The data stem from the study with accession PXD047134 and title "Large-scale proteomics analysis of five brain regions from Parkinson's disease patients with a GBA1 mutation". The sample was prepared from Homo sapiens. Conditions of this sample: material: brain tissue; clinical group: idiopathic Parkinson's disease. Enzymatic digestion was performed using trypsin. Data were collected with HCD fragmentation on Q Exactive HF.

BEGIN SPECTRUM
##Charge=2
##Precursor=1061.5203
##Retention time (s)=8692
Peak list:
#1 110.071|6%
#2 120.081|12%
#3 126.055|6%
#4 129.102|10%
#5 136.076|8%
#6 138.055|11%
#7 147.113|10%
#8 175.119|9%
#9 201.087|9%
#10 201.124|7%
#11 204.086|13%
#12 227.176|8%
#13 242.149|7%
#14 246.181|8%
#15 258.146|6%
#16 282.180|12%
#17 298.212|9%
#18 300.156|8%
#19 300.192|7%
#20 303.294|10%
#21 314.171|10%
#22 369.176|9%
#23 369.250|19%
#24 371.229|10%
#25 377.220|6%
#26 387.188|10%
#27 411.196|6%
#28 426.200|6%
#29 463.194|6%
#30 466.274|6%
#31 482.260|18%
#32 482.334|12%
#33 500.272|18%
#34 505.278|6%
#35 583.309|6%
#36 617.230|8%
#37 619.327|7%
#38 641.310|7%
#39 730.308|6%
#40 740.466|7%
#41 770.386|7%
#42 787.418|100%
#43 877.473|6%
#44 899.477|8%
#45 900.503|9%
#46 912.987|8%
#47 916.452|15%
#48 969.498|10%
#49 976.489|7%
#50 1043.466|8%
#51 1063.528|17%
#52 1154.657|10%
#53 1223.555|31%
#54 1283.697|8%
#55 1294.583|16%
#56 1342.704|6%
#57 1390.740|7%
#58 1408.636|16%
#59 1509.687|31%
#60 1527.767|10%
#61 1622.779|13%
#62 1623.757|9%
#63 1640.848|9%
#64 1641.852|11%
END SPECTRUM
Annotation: 120.081 [immonium F]; 129.102 [y1-H2O+]; 147.113 [y1+]; 201.087 [internal AE]; 201.124 [b2+]; 246.181 [y2+]; 258.146 [internal SVA]; 282.180 [b3-H2O+]; 300.156 [internal VAE]; 300.192 [b3+]; 314.171 [internal AEI]; 371.229 [b4+]; 377.220 [y3+]; 387.188 [internal SVAE]; 411.196 [internal PANQ]; 482.260 [b5-H2O+]; 500.272 [b5+]; 505.278 [y4+]; 619.327 [y5+]; 641.310 [internal PANQMV]; 770.386 [y7-NH3+]; 787.418 [y7+]; 899.477 [b9+]; 916.452 [y8+]; 1063.528 [y9+]; 1223.555 [y10+]; 1294.583 [y11+]; 1408.636 [y12+]; 1509.687 [y13+]; 1622.779 [y14+]
Rank 1: LSVAEITNAC(cam)FEPANQMVK
Reliability: 99%
Other contenders: none close
Modified residues: carbamidomethylation on C10
Chemical formula: C91H148N24O30S2
Backbone bonds with an ion: 16 of 18
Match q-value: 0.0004
Cleavage: one end was not made by the enzyme
Stretches of unproven order: L1-S2, P13-A14